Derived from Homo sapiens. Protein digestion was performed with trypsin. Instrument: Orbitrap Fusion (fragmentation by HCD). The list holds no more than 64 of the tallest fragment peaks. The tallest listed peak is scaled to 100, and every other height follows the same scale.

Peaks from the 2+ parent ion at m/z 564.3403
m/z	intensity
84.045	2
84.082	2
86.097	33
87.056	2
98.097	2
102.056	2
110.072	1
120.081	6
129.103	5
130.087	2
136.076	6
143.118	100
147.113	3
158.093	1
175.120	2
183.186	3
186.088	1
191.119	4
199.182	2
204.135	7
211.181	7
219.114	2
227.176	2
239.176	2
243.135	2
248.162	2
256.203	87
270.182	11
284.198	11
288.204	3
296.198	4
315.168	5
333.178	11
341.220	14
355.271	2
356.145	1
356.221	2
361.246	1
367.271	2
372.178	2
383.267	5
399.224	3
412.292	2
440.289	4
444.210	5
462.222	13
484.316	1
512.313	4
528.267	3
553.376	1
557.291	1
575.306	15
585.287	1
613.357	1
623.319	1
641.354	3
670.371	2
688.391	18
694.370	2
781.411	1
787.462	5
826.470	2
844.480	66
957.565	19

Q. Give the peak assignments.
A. 84.045 -> Imm-E-H2O, 84.082 -> Imm-K-NH3, 86.097 -> Imm-L/I, 102.056 -> Imm-E, 129.103 -> y(1)-H2O, 130.087 -> y(1)-NH3, 143.118 -> a(1), 147.113 -> y(1), 199.182 -> internal-II-CO, 204.135 -> y(2), 227.176 -> internal-II, 243.135 -> internal-IE, 256.203 -> a(2), 270.182 -> internal-LGV, 284.198 -> b(2), 315.168 -> y(3)-H2O, 333.178 -> y(3), 341.220 -> b(3), 356.221 -> internal-IIE, 372.178 -> internal-IEE, 383.267 -> internal-LGVI, 412.292 -> a(4), 440.289 -> b(4), 444.210 -> y(4)-H2O, 462.222 -> y(4), 553.376 -> b(5), 557.291 -> y(5)-H2O, 575.306 -> y(5), 688.391 -> y(6), 787.462 -> y(7), 826.470 -> y(8)-H2O, 844.480 -> y(8), 957.565 -> y(9)

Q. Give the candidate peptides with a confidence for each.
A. [Carbamidomethyl]-LLGVIIEEGK
Confidence in the match: probable